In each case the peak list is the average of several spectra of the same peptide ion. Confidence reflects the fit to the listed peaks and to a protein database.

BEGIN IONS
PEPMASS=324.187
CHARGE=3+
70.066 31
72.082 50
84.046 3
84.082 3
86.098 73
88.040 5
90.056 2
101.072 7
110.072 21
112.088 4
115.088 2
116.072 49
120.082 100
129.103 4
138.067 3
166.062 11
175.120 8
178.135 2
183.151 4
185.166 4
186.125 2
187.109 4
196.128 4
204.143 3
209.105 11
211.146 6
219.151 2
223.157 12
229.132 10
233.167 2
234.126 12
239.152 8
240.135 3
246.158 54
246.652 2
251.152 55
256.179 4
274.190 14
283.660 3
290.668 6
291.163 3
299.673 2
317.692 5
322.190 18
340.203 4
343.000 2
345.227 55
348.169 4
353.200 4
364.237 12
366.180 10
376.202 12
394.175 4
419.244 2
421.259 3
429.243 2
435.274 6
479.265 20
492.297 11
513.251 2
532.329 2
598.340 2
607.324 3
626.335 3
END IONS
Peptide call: LHIDFVRA, 0.99
Calculated mass: 969.5396 Da
Explained intensity: 65%
Backbone bonds with an ion: 7 of 7
Marked peaks: 72.082 imm(V), 86.098 imm(L/I), 88.040 imm(D), 90.056 y1, 110.072 imm(H), 112.088 imm(R-17), 120.082 imm(F), 223.157 a2, 229.132 y2-17, 240.135 b4^2, 246.158 y2, 246.652 y4^2, 251.152 b2, 256.179 VR internal, 345.227 y3, 364.237 b3, 366.180 HID internal, 429.243 y7^2, 479.265 b4, 492.297 y4, 513.251 HIDF internal, 598.340 a5, 607.324 y5, 626.335 b5

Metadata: The sample under study is from Escherichia coli. Fragmentation = HCD.